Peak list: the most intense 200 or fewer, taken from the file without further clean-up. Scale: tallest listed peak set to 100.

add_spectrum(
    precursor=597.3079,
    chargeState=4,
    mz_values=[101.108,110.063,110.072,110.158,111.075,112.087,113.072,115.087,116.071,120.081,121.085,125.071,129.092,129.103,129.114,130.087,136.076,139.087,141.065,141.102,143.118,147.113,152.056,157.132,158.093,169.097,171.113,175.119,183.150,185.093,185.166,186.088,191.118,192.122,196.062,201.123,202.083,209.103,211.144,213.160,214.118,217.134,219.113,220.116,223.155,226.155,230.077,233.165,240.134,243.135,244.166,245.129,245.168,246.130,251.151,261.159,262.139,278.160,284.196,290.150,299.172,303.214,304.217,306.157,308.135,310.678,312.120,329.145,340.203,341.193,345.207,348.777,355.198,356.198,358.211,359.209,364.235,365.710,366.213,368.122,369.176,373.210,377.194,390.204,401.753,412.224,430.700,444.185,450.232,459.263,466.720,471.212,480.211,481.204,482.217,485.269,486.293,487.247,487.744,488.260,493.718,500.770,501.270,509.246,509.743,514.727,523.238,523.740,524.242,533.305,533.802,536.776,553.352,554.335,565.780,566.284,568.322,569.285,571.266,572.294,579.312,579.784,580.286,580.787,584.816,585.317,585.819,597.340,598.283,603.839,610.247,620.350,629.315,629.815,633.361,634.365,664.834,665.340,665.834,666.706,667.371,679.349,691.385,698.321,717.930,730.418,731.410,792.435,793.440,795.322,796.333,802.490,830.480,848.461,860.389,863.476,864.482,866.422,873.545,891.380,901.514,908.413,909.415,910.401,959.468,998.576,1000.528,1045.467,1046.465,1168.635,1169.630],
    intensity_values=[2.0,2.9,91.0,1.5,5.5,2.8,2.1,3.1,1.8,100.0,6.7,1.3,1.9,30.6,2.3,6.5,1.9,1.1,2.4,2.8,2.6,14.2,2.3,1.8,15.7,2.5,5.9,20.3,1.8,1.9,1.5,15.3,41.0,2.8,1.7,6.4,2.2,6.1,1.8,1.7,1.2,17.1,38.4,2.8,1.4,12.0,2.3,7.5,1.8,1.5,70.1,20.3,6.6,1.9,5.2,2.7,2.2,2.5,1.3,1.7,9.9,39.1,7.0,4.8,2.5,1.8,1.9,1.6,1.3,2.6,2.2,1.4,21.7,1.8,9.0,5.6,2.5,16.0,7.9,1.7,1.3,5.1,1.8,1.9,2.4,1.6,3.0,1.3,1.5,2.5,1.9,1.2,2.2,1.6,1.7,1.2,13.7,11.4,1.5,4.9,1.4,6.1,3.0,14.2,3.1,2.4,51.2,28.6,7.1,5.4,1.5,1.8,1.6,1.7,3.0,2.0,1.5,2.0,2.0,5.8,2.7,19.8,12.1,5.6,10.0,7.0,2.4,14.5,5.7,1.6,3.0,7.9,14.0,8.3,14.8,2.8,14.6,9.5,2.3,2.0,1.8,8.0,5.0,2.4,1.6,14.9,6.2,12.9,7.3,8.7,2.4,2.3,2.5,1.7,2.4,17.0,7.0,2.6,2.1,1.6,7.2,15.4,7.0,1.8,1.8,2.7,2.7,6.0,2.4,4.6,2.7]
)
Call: NAIEHDDIHIVAVNDPFIEPK
Probability: 99%
Chemical formula: C107H164N28O34
Monoisotopic mass: 2385.1965 Da
Precursor error: +2.5 ppm
Explained intensity: 61%
Source protein: Glyceraldehyde-3-phosphate dehydrogenase (gpd-1, P54118)
Position in protein: 20-40
Taxon: Neurospora crassa
Order not fixed by the main ion series: N1-A2, E4-D7, V13-D15
Labelled peaks: immonium K (101.108), immonium H (110.072), immonium H isotope (111.075), immonium F (120.081), immonium F isotope (121.085), y1-H2O (129.103), y1-NH3 (130.087), int(VA-CO) (143.118), y1 (147.113), a2 (158.093), int(VA) (171.113), int(IV-CO) (185.166), b2 (186.088), int(ND-CO) (202.083), int(IV) (213.160), int(VN) (214.118), int(PF-CO) (217.134), int(IH-CO) (223.155), y2-H2O (226.155), int(ND) (230.077), int(FI-CO) (233.165), int(IE) (243.135), y2 (244.166), int(PF) (245.129), y2 isotope (245.168), int(PF) isotope (246.130), int(IH) (251.151), int(FI) (261.159), int(IVA) (284.196), b3 (299.172), int(VND) (329.145), y3-H2O (355.198), y3-H2O isotope (356.198), int(PFI) (358.211), int(IHI) (364.235), y6²⁺ (365.710), y6²⁺ isotope (366.213), int(HDD) (368.122), y3 (373.210), int(FIE) (390.204), int(HDDI) (481.204), y4 (486.293), b9-NH3²⁺ (514.727), b9²⁺ (523.238), b9²⁺ isotope (523.740), b9²⁺ 2nd isotope (524.242), b10-NH3²⁺ (571.266), b10²⁺ (579.784), b10²⁺ isotope (580.286), b10²⁺ 2nd isotope (580.787), b11²⁺ (629.315), b11²⁺ isotope (629.815), y5 (633.361), y5 isotope (634.365), b12²⁺ (664.834), b12²⁺ isotope (665.340), y6 (730.418), b7 (795.322), b8-NH3 (891.380), b8 (908.413), b8 isotope (909.415), b9 (1045.467), b9 isotope (1046.465)

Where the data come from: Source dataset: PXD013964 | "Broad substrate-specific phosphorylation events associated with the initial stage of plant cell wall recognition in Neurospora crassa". The sample is from Neurospora crassa. Sample conditions: strain: FGSC 2489; genotype: wild type; medium: Vogel's salts, pre-grown on 2% sucrose; treatment: cellobiose; dose: 0.5%; time: 2 minute; extract: IMAC phosphopeptide enrichment. Digested with trypsin. Instrument for these spectra: Q Exactive.